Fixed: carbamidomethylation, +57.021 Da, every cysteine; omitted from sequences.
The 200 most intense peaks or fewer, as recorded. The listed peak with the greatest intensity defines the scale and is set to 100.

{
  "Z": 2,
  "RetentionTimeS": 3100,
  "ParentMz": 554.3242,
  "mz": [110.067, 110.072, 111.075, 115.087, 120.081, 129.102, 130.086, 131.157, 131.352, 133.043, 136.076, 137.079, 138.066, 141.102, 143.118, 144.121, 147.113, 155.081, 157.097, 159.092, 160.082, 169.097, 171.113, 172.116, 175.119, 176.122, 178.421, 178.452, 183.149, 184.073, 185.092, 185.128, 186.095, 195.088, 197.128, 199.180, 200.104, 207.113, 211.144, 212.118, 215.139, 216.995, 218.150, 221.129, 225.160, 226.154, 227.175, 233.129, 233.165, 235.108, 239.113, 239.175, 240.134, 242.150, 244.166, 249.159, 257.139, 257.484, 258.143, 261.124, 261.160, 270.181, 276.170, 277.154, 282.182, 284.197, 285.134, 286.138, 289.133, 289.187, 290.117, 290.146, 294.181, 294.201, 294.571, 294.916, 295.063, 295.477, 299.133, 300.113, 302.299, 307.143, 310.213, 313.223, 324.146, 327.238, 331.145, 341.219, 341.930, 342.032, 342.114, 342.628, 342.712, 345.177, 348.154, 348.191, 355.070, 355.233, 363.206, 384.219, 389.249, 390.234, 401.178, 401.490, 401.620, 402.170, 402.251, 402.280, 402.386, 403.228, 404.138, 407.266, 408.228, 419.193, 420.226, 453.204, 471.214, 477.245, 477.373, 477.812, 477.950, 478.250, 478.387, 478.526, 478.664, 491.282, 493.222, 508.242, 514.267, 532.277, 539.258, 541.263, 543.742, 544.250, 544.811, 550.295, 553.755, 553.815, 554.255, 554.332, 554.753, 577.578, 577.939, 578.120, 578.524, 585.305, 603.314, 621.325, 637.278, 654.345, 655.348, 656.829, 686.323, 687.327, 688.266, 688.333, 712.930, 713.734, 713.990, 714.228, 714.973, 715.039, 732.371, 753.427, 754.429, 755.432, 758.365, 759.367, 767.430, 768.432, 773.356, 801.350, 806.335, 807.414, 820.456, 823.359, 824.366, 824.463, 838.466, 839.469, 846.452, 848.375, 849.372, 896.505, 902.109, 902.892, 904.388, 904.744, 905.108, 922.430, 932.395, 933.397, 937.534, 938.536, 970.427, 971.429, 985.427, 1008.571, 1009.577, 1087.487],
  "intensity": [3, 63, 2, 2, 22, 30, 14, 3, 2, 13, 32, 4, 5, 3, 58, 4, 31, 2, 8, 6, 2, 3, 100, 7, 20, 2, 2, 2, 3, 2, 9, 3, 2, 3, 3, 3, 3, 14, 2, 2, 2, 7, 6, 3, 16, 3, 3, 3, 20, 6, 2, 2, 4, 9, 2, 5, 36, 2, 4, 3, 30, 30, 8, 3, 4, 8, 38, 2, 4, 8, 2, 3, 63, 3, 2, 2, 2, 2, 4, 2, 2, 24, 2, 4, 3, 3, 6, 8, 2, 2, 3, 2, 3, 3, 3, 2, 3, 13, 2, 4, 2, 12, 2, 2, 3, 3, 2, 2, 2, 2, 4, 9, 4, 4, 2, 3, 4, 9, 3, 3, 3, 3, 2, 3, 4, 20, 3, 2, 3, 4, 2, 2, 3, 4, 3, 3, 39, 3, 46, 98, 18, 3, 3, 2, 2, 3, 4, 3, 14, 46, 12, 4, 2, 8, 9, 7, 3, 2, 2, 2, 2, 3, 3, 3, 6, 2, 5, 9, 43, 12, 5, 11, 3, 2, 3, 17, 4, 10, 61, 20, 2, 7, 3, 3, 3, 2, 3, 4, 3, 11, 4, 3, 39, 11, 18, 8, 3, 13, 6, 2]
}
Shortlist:
1. VAVALYTTAAK (confidence 99%)
Formula: C51H86N12O15 | Theoretical neutral mass: 1106.6336 Da | Explained intensity: 38% | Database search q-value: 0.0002 | Protein's organism: Phaffia rhodozyma | Order not shown by the fragments: none
Assigned peaks: 147.113 is y1; 218.150 is y2; 289.187 is y3; 390.234 is y4; 491.282 is y5; 654.345 is y6; 767.430 is y7; 384.219 is y7++; 838.466 is y8; 937.534 is y9; 1008.571 is y10; 171.113 is b2; 270.181 is b3; 341.219 is b4; 129.102 is y1-H2O; 130.086 is y1-NH3; 820.456 is y8-H2O; 143.118 is a2; 313.223 is a4; 185.128 is AL internal; 242.150 is AVA internal; 249.159 is LY-CO internal; 277.154 is LY internal; 284.197 is VAL internal; 345.177 is TTAA internal; 348.191 is ALY internal; 355.233 is AVAL internal; 136.076 is immonium Y; 137.079 is immonium Y isotope; 144.121 is a2 isotope; 172.116 is b2 isotope; 655.348 is y6 isotope; 768.432 is y7 isotope; 839.469 is y8 isotope; 938.536 is y9 isotope; 1009.577 is y10 isotope
Probable second peptide in the scan: HFWCGLCK [z=2] - 285.134 is b2; 307.143 is y2; 420.226 is y3; 471.214 is b3; 477.245 is y4; 637.278 is y5; 688.266 is b5; 801.350 is b6; 823.359 is y6; 970.427 is y7

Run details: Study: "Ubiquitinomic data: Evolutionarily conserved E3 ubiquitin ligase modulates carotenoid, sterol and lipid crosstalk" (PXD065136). The sample was sourced from Phaffia rhodozyma. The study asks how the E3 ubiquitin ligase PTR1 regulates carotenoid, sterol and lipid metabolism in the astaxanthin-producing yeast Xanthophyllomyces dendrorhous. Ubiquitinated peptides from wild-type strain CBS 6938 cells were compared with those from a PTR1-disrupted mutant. Proteins were extracted from 12 h cultures in urea buffer, alkylated with iodoacetamide, digested with trypsin and desalted on C18. K-ε-GG peptides were enriched by antibody. Analysis used nanoLC C18 on a Q Exactive HF-X in positive mode, DDA top20 with HCD. Sample conditions: strain: CBS 6938; genotype: wild type; material: cells; time: 12 h culture; extract: K-ε-GG ubiquitin remnant peptide enrichment. Enzyme: trypsin. Recorded with HCD fragmentation (instrument: Q Exactive HF-X).